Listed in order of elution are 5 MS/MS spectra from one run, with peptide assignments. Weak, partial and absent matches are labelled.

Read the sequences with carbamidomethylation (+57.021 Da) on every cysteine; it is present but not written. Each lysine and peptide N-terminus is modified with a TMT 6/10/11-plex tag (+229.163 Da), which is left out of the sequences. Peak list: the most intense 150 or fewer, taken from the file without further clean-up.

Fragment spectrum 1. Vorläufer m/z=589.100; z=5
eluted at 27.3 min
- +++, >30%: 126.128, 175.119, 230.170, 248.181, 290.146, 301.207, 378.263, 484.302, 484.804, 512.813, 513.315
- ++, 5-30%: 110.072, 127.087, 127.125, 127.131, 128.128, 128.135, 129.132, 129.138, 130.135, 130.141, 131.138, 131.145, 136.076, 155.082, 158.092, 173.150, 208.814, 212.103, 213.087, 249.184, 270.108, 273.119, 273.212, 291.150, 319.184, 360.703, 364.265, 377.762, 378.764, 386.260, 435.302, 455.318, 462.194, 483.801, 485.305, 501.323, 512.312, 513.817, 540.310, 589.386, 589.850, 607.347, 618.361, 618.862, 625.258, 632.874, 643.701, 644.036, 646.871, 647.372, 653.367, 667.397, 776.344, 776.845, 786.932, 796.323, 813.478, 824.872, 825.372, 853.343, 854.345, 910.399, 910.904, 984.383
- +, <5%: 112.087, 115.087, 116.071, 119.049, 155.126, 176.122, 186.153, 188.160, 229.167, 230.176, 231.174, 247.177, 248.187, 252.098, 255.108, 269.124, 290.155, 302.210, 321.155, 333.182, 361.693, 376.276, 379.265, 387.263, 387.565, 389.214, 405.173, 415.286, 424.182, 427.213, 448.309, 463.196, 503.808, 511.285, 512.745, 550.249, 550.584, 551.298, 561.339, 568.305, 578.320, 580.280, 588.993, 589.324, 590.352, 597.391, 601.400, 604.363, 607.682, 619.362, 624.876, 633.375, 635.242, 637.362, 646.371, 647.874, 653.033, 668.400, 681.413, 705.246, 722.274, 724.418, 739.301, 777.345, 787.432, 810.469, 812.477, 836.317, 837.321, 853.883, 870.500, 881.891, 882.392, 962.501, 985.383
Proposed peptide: not identified

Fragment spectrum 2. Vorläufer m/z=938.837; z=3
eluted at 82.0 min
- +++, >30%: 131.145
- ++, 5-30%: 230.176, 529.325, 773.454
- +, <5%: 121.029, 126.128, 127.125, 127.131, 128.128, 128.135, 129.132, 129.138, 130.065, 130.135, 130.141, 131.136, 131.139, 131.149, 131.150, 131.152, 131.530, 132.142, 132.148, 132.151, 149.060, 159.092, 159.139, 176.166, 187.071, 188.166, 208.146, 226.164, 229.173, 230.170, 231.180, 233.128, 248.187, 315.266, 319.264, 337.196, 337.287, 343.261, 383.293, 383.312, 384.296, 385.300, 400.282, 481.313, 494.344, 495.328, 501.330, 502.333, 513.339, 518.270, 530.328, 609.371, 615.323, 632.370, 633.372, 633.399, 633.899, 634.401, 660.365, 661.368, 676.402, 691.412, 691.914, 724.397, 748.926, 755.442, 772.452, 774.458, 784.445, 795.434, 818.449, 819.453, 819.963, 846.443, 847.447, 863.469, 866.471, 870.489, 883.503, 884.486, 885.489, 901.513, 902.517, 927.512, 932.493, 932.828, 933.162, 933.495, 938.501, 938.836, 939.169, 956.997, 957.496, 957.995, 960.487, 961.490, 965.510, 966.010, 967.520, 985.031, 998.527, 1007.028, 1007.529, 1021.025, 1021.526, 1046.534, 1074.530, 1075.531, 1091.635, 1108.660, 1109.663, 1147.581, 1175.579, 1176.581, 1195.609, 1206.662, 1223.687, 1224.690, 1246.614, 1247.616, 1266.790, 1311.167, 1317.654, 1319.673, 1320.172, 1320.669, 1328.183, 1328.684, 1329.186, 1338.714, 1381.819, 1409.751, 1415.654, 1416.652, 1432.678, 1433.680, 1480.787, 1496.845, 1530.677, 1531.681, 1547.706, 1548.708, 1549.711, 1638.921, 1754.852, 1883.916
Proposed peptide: no reliable match

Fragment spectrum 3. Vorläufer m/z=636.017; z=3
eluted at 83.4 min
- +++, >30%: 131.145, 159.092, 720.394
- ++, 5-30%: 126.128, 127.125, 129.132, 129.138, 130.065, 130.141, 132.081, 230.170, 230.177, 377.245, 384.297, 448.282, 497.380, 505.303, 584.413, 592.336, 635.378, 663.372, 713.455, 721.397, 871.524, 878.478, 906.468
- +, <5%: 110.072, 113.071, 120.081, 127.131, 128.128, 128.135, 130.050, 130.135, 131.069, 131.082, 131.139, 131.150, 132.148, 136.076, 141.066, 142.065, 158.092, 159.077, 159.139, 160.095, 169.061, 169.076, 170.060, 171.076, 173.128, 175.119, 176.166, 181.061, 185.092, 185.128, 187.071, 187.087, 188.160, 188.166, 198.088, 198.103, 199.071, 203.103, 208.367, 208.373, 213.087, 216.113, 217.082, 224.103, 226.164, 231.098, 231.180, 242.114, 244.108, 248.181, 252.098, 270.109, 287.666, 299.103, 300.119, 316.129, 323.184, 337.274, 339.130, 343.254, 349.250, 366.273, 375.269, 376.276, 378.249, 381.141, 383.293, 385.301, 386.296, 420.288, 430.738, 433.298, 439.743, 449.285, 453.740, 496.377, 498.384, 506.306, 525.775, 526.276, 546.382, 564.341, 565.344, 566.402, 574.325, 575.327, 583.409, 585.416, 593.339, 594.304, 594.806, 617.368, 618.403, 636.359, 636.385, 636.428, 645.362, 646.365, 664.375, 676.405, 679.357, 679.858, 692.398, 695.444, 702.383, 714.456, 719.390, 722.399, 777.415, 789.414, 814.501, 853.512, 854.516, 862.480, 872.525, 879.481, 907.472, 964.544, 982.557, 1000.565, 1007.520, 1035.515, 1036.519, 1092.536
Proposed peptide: no reliable match

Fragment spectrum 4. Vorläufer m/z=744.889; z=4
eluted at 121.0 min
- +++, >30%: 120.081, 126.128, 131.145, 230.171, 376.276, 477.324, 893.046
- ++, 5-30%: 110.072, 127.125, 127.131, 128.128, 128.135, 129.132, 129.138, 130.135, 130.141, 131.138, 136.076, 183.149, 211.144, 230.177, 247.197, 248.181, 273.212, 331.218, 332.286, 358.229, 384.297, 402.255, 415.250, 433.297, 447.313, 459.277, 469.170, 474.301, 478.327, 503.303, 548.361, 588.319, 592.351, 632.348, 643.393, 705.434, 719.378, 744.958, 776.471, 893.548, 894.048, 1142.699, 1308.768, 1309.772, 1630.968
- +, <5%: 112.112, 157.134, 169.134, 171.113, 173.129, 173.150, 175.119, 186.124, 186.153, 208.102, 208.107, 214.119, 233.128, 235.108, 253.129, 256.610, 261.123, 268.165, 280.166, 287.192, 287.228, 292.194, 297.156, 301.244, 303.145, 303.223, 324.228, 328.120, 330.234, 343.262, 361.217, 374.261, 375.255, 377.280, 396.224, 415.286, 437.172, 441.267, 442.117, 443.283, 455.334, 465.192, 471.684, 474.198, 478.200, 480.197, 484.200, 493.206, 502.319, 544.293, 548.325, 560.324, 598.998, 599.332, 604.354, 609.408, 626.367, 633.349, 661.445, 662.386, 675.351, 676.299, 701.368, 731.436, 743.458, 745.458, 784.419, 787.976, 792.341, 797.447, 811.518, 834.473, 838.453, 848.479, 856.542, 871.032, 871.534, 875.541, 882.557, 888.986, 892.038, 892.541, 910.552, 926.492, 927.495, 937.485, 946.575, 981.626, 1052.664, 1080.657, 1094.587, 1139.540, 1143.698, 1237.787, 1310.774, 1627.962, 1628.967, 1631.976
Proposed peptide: no confident match

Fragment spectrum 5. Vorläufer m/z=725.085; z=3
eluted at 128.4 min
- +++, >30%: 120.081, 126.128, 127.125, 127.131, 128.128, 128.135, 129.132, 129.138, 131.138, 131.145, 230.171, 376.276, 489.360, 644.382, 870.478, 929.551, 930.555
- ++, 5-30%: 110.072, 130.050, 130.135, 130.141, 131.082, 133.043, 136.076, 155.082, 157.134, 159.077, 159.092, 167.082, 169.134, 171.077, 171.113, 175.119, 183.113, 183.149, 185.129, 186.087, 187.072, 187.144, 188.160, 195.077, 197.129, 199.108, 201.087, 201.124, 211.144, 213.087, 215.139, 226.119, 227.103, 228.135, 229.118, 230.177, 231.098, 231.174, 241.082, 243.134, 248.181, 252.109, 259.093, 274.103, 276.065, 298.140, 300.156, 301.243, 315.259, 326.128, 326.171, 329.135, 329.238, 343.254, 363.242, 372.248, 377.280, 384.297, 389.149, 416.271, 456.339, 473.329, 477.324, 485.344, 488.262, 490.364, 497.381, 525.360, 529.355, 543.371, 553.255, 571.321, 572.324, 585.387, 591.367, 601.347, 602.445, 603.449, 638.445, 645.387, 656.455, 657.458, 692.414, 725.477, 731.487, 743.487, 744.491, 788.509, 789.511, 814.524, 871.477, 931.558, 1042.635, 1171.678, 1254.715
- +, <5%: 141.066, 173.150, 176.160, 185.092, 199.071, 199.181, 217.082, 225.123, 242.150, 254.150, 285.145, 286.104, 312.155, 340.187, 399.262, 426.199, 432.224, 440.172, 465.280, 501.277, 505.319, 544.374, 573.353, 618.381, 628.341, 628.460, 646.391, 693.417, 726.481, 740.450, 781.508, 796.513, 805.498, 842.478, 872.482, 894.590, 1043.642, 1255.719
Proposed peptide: none found
Part of the spectrum fits: ILSISADIETIGEILK/3 at m/z 725.11, with 376.276 is y1 | 456.339 is b2 | 489.360 is y2 | 543.371 is b3 | 602.445 is y3 | 656.455 is b4 | 731.487 is y4 | 743.487 is b5 | 788.509 is y5 | 814.524 is b6 | 929.551 is b7 | 1042.635 is b8 | 1171.678 is b9

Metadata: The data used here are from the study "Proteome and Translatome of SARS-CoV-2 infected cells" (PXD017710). Organism of origin: Homo sapiens. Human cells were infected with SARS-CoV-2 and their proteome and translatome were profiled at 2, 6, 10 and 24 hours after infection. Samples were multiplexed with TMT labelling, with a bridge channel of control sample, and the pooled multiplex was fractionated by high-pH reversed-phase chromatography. Experimental condition: run type: fraction series; material: cells; fraction: 5. Enzyme used for proteolysis: trypsin. Spectra from Q Exactive HF, fragmentation method HCD.